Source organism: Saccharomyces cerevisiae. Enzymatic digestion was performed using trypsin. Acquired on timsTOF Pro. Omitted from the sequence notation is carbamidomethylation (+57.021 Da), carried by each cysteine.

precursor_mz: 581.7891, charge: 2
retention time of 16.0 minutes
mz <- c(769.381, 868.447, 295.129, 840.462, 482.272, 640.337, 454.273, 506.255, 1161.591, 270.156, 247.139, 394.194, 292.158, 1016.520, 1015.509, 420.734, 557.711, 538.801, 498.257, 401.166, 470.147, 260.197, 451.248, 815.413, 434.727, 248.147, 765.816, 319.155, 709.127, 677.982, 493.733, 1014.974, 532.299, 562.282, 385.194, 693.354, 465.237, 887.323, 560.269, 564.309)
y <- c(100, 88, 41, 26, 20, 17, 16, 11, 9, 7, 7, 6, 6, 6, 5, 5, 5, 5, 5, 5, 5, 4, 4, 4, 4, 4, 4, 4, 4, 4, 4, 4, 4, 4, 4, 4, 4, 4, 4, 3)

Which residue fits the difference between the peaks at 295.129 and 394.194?
Gap of 99.065 observed, consistent with residue mass 99.068 for valine (V).

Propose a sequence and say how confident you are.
{"RDPITGEVFE": "very strong"}

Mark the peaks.
y2 at 295.129 | y3 at 394.194 | b4 at 482.272 | b5^2 at 292.158 | b6 at 640.337 | b7 at 769.381 | b7^2 at 385.194 | b8 at 868.447 | b8^2 at 434.727 | b9 at 1015.509 | b4-17 at 465.237 | a4 at 454.273 | b9 M+1 at 1016.520